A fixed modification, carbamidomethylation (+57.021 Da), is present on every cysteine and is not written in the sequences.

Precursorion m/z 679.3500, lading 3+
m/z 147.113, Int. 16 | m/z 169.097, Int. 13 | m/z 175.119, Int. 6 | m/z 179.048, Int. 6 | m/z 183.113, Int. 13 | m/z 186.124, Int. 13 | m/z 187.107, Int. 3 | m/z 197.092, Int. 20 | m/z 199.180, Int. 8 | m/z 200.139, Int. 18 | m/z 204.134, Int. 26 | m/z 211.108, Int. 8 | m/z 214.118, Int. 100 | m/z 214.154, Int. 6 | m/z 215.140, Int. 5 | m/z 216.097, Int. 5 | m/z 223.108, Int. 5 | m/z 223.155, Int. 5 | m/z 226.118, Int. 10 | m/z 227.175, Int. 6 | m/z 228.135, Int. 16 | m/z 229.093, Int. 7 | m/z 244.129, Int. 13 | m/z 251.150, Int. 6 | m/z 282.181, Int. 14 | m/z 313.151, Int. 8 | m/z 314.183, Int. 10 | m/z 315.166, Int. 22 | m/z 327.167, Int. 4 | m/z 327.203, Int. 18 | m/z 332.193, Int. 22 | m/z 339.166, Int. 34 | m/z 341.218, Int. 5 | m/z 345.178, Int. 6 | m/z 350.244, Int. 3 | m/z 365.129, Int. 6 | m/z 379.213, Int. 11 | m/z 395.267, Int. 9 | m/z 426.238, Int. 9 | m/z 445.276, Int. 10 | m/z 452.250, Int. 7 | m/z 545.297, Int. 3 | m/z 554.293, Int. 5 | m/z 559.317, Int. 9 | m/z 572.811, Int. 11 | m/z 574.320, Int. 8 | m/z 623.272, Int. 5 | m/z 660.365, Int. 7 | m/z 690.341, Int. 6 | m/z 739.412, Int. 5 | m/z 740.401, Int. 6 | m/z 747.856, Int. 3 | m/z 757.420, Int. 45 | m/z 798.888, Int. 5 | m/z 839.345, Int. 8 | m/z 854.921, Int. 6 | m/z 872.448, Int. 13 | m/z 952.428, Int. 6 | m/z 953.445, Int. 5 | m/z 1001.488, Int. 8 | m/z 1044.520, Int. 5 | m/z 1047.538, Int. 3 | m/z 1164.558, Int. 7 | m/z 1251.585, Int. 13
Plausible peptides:
  VNILTDKSYEDPTNIQGK as its M+1 isotope (fairly confident)
Modified residues: none; Chemical formula: C88H143N23O32; Calculated mass: 2034.0269 Da; Share of listed intensity explained: 69%; Bonds covered: 15 of 17; From protein: Spectrin alpha chain, erythrocytic 1 (SPTA1, P02549); Organism: Homo sapiens; Precursor neutral mass: 2035.028 Da (M+1 peak)
Peak annotations: y1 147.11; a2 186.12; y2-NH3 187.11; b2-NH3 197.09; int. IL-CO 199.18; int. NI-CO 200.14; y2 204.13; b2 214.12; int. LT 215.14; int. TN 216.10; int. IL 227.18; int. NI 228.14; int. DK 244.13; int. PTN 313.15; y3-H2O 314.18; y3-NH3 315.17; int. TDK-H2O 327.17; b3 327.20; y3 332.19; int. NIL 341.22; int. TDK 345.18; y7++ 379.21; int. PTNI 426.24; y4 445.28; int. PTNIQ 554.29; y5 559.32; y6 660.37; y12++ 690.34; y7-H2O 739.41; y13++ 747.86; y7 757.42; y15++ 854.92; y8 872.45; y9 1001.49; y10 1164.56; y11 1251.59

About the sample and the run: Sample from Homo sapiens. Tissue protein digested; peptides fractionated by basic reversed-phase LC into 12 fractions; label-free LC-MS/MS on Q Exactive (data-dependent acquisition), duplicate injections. Recorded for this sample: material: lung tissue; clinical group: lung squamous cell carcinoma tumor; method: label-free LC-MS/MS, Q Exactive, basic reversed-phase fractionation; fraction: bRPLC fraction 03. Proteolytic enzyme: trypsin. For these spectra the fragmentation method was HCD.